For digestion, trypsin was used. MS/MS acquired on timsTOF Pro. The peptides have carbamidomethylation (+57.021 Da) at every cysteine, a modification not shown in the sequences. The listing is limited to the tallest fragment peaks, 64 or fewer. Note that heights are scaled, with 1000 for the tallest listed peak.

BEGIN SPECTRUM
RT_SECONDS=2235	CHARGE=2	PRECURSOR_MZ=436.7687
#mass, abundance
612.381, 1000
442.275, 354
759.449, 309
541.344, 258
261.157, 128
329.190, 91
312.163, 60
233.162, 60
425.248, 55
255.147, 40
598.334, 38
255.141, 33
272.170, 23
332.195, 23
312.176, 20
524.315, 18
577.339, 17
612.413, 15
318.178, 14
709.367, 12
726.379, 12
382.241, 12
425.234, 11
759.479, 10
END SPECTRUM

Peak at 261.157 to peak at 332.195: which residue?
The step is 71.038; alanine (A) has residue mass 71.037 and matches it.

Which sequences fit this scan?
1. LFAVLGPR, probability 0.99

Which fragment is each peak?
272.170 (y2) | 329.190 (y3) | 442.275 (y4) | 541.344 (y5) | 612.381 (y6) | 759.449 (y7) | 261.157 (b2) | 332.195 (b3) | 255.147 (y2-NH3) | 312.163 (y3-NH3) | 425.248 (y4-NH3) | 524.315 (y5-NH3) | 233.162 (a2) | 318.178 (FAV internal)